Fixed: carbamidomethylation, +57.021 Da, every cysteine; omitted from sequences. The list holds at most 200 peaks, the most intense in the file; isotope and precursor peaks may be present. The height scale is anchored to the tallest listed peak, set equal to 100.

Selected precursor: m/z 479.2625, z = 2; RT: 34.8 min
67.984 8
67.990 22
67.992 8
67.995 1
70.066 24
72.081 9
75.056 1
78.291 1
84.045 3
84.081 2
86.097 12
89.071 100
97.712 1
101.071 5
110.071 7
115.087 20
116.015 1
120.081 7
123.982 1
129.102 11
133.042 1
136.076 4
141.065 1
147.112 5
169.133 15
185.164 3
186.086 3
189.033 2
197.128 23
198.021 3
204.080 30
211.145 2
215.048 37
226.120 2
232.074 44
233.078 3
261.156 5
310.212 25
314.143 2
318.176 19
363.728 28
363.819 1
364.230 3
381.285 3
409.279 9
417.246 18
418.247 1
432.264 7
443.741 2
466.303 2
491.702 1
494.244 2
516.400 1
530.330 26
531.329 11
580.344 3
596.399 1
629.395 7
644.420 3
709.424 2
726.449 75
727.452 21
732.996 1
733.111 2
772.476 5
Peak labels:
147.112,y1
261.156,y2
318.176,y3
417.246,y4
530.330,y5
629.395,y6
726.449,y7
363.728,y7++
443.741,y8++
232.074,b2
129.102,y1-H2O
709.424,y7-NH3
204.080,a2
169.133,int PV-CO
197.128,int PV
310.212,int PVL
409.279,int PVLV
466.303,int PVLVG
580.344,int PVLVGN
70.066,imm P
72.081,imm V
84.081,imm K-NH3
86.097,imm L/I
133.042,imm C(cam)
233.078,b2 iso1
364.230,y7++ iso1
418.247,y4 iso1
531.329,y5 iso1
727.452,y7 iso1
Rank 1: ACPVLVGNK
How sure: 0.99
PTMs: only the fixed ones | Elemental formula: C41H72N12O12S | Monoisotopic mass: 956.5113 Da | Intensity explained: 61% | Protein match: Prolyl 4-hydroxylase subunit alpha-1 (P4HA1, P13674) | Position in protein: 502-510 | Measured neutral mass: 956.510 Da | Stretches of unproven order: none

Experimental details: This sample is of Homo sapiens origin. Conditions of this sample: strain: HCA2-hTert; material: primary fibroblasts; genotype: ATG7 knockout; treatment: heavy SILAC labeling (13C6 Arg, 13C6 Lys); time: 2 days of labeling; medium: SILAC MEM with 15% dialyzed FBS; setting: confluent quiescent culture. Which fragmentation method? HCD.